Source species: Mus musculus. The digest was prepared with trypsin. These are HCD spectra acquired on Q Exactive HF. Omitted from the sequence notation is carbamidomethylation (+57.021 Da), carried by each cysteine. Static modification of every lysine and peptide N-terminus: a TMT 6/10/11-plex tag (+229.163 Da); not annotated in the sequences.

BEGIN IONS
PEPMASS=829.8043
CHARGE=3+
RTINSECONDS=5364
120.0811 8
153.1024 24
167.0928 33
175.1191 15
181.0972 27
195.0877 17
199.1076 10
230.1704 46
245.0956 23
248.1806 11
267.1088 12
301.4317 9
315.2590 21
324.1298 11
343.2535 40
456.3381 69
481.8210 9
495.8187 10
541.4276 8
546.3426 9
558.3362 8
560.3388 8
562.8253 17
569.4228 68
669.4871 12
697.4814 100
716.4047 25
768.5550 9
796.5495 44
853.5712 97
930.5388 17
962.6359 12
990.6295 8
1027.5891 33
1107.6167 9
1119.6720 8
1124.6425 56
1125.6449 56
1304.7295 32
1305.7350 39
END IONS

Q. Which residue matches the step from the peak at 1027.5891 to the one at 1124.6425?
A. Gap of 97.0534 observed, consistent with residue mass 97.0528 for proline (P).

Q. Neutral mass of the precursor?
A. Result 2486.391 Da; calc: (m/z − 1.00728) × 3.

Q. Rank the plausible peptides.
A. LLIQVGHEPM[+15.9949]PPTLGTNVLGR
Confidence: 99%

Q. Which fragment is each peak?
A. 167.0928: internal-GH-CO; 175.1191: y(1)+; 181.0972: internal-PT-H2O; 195.0877: internal-GH; 199.1076: internal-PT; 230.1704: tag ion; 245.0956: internal-PM[+15.9949]; 267.1088: internal-HE; 315.2590: a(1)+; 324.1298: internal-GHE; 343.2535: b(1)+; 456.3381: b(2)+; 495.8187: b(7)++; 541.4276: a(3)+; 558.3362: y(5)+; 560.3388: b(8)++; 562.8253: y(11)++; 569.4228: b(3)+; 669.4871: a(4)+; 697.4814: b(4)+; 716.4047: y(7)+; 768.5550: a(5)+; 796.5495: b(5)+; 853.5712: b(6)+; 930.5388: y(9)+; 962.6359: a(7)+; 990.6295: b(7)+; 1027.5891: y(10)+; 1107.6167: y(11)-NH3+; 1119.6720: b(8)+; 1124.6425: y(11)+; 1125.6449: y(11)+ isotope; 1304.7295: y(13)-CH4SO+; 1305.7350: y(13)-CH4SO+ isotope

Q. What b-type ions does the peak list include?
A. b1, b2, b3, b4, b5, b6, b7 and b8.